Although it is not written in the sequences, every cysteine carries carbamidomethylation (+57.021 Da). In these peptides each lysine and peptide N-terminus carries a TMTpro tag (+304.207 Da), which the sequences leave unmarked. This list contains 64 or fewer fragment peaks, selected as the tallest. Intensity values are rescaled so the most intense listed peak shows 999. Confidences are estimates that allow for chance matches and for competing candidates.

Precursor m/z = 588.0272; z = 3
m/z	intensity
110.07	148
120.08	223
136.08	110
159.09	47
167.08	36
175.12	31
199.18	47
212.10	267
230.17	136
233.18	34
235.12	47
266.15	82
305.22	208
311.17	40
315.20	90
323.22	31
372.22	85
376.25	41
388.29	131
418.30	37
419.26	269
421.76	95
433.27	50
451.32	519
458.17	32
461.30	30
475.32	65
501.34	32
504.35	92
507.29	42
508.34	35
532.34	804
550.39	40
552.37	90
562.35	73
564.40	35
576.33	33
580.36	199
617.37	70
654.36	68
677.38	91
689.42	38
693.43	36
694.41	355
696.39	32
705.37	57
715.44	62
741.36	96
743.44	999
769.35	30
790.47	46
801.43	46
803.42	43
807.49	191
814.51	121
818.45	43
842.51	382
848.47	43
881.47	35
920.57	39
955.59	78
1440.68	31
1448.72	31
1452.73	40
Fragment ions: y1 = 451.32, y2 = 580.36, y3 = 694.41, y4 = 807.49, y5 = 920.57, b1 = 419.26, b2 = 532.34, b4 = 743.44, b5 = 842.51, b6 = 955.59, y2-H2O = 562.35, y3-NH3 = 677.38, y4-NH3 = 790.47, a2 = 504.35, a4 = 715.44, a5 = 814.51, internal PN = 212.10, internal PNV = 311.17, intact tag = 305.22
Possible peptides: {"NLPNVIINEK": "almost certain, 99%"}
Modifications: only the fixed ones
Molecular formula: C67[13C]14H138N16[15N]4O22
Theoretical neutral mass: 1761.0646 Da
Precursor mass error: -2.7 ppm
Share of listed intensity explained: 64%
Backbone bonds with an ion: 8 of 9
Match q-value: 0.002
Source protein: U3 small nucleolar RNA-associated protein 14 homolog A (UTP14A, Q9BVJ6)
Residues: 663-672
Neutral mass: 1761.060 Da
Residues whose order the peaks leave open: P3-N4

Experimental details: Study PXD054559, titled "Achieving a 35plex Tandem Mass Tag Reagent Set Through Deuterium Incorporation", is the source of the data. Origin (species): Homo sapiens. Sample details: material: cells. Enzymatic digestion was performed using trypsin. Fragmented using HCD.